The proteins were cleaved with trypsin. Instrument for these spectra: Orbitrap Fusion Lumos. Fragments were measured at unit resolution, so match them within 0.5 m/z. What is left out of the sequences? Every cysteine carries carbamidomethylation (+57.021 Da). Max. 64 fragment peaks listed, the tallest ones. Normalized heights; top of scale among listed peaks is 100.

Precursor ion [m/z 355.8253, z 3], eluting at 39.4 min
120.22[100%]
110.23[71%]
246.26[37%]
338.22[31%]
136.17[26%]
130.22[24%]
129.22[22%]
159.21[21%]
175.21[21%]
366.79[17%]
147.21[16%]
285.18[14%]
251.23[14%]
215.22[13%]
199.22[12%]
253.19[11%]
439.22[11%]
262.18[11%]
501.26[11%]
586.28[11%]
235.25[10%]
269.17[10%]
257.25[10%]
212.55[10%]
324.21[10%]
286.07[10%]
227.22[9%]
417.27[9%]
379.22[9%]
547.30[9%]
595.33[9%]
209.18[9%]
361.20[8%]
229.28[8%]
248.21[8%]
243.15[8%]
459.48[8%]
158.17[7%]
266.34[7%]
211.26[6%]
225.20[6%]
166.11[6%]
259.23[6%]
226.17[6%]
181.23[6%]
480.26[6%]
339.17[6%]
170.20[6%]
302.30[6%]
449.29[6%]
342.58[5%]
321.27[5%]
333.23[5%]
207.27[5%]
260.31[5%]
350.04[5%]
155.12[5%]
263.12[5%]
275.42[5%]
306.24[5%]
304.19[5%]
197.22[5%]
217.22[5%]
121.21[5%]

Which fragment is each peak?
147.21: y1 +K | 262.18: y2 +D | 333.23: y3 +A | 480.26: y4 +F | 595.33: y5 +D | 366.79: y6²⁺ +H | 586.28: b5 | 129.22: y1-H2O | 306.24: a3 | 110.23: imm H | 120.22: imm F

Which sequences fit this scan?
FDAHDFADK - 0.99

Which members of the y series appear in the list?
y1, y2, y3, y4, y5 and y6.

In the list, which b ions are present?
b5.